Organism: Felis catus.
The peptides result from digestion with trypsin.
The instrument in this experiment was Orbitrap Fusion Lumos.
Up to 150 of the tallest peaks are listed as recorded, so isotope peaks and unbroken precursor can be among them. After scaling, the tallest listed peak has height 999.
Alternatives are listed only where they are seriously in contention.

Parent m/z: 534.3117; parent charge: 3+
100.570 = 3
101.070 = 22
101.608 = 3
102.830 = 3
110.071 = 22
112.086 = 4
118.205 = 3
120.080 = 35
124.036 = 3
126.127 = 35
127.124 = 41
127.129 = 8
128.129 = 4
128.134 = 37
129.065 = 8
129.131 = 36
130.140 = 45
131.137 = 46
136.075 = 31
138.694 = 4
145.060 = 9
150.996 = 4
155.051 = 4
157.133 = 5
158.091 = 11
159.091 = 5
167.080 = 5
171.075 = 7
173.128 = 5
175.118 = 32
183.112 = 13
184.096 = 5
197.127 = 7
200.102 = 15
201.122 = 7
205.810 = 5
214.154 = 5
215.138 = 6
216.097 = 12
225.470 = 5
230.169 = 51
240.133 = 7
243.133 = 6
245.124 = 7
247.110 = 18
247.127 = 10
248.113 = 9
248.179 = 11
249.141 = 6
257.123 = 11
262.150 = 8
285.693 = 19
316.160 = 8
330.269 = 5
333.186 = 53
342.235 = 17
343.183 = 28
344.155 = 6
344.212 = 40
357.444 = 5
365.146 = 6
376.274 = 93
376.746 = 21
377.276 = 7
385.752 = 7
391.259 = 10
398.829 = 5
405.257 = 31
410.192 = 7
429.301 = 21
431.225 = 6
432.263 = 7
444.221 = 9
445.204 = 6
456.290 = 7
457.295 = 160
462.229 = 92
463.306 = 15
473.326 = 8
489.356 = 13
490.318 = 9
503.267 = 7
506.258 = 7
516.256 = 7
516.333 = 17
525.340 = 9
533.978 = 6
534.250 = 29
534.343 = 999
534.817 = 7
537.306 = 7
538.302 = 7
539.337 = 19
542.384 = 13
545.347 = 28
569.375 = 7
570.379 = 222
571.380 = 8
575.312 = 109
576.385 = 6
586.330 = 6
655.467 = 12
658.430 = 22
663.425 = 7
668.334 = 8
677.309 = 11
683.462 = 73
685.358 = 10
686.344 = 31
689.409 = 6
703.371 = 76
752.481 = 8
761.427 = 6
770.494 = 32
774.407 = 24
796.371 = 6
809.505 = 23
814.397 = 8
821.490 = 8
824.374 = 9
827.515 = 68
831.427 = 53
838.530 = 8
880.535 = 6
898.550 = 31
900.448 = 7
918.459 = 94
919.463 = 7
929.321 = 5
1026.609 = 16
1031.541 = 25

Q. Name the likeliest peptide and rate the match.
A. [TMT6plex]-NLLLSGAQLEASR
Confidence: confident

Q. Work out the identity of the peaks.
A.
101.07,Imm-Q
112.09,Imm-R-17
126.13,tag reporter
127.12,tag reporter
127.13,tag reporter
128.13,tag reporter
128.13,tag reporter
129.07,GA internal
129.13,tag reporter
130.14,tag reporter
131.14,tag reporter
145.06,SG internal
158.09,y1-17
173.13,LS-28 internal
175.12,y1
183.11,LS-18 internal
200.10,AQ internal
201.12,LS internal
215.14,LE-28 internal
216.10,SGA internal
230.17,whole tag
243.13,LE internal
245.12,y2-17
257.12,GAQ internal
262.15,y2
316.16,y3-17
333.19,y3
343.18,y6-18^2+
344.16,SGAQ internal
344.21,b1
429.30,a2
444.22,y4-18
445.20,y4-17
457.30,b2
462.23,y4
542.38,a3
570.38,b3
571.38,b3 iso1
575.31,y5
655.47,a4
683.46,b4
685.36,y6-18
686.34,y6-17
703.37,y6
752.48,b5-18
770.49,b5
774.41,y7
809.51,b6-18
814.40,y8-17
827.52,b6
831.43,y8
880.54,b7-18
898.55,b7
900.45,y9-18
918.46,y9
919.46,y9 iso1
1026.61,b8
1031.54,y10

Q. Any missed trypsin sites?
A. Count: 0.

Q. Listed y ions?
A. y1, y2, y3, y4, y5, y6, y7, y8, y9 and y10.

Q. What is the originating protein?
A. Sidoreflexin (SFXN3, A0ABI7WZG2), residues 89 to 101.

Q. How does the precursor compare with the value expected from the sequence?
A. m/z calculated: 534.3122. Resulting error: -0.9 ppm.